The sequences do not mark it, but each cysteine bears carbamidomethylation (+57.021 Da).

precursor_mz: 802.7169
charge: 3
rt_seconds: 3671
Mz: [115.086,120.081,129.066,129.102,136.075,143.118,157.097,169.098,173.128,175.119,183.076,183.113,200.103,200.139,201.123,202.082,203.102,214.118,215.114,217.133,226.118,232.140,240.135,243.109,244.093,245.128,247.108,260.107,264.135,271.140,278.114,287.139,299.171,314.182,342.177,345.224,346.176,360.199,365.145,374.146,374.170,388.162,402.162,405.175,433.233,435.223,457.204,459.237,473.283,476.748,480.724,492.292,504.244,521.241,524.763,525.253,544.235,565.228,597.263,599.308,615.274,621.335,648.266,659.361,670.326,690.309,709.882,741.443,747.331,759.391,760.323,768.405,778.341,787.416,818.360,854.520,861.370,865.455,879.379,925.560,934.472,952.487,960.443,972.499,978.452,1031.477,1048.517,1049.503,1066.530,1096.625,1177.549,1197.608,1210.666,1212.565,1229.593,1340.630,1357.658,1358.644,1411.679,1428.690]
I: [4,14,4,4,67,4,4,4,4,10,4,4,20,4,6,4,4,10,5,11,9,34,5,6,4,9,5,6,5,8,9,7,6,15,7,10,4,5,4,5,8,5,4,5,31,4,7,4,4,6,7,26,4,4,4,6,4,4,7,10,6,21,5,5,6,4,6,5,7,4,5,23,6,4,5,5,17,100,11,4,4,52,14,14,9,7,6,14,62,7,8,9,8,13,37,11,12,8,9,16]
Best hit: GGVGADSAYTVAQYNSPFEFIGR - 0.99
Mods: none
Calculated mass: 2405.1288 Da
Precursor mass error: +0.0 ppm
Intensity explained: 76%
Cleavages seen: 20 of 22
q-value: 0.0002
Precursor neutral mass: 2405.129 Da
Order taken from the database: G1-V3
Peak assignments: 175.119 = y1, 232.140 = y2, 345.224 = y3, 492.292 = y4, 621.335 = y5, 768.405 = y6, 865.455 = y7, 433.233 = y7++, 952.487 = y8, 476.748 = y8++, 1066.530 = y9, 1229.593 = y10, 1357.658 = y11, 1428.690 = y12, 214.118 = b3, 271.140 = b4, 342.177 = b5, 457.204 = b6, 544.235 = b7, 615.274 = b8, 778.341 = b9, 879.379 = b10, 978.452 = b11, 1177.549 = b13, 215.114 = y2-NH3, 934.472 = y8-H2O, 1048.517 = y9-H2O, 524.763 = y9-H2O++, 525.253 = y9-NH3++, 1212.565 = y10-NH3, 670.326 = y11-H2O++, 597.263 = b8-H2O, 760.323 = b9-H2O, 861.370 = b10-H2O, 960.443 = b11-H2O, 1031.477 = b12-H2O, 314.182 = a5, 129.066 = int. GA, 129.102 = int. GV-CO, 157.097 = int. GV, 173.128 = int. TV-CO, 183.113 = int. TV-H2O, 200.103 = int. AQ, 201.123 = int. TV, 202.082 = int. NS, 217.133 = int. PF-CO, 244.093 = int. GAD, 245.128 = int. PF, 278.114 = int. YN, 299.171 = int. VAQ, 365.145 = int. YNS, 374.170 = int. PFE, 435.223 = int. AYTV, 521.241 = int. PFEF, 120.081 = immonium F, 136.075 = immonium Y

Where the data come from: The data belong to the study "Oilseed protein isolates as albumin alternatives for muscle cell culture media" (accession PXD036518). Experimental condition: organism: Brassica napus; material: rapeseed protein isolate; extract: alkaline extraction, acid precipitation, soluble at pH 7.2, ultrafiltration 3 kDa. The protein sample was treated with trypsin for digestion. Run on Orbitrap Exploris 480, fragmented with HCD.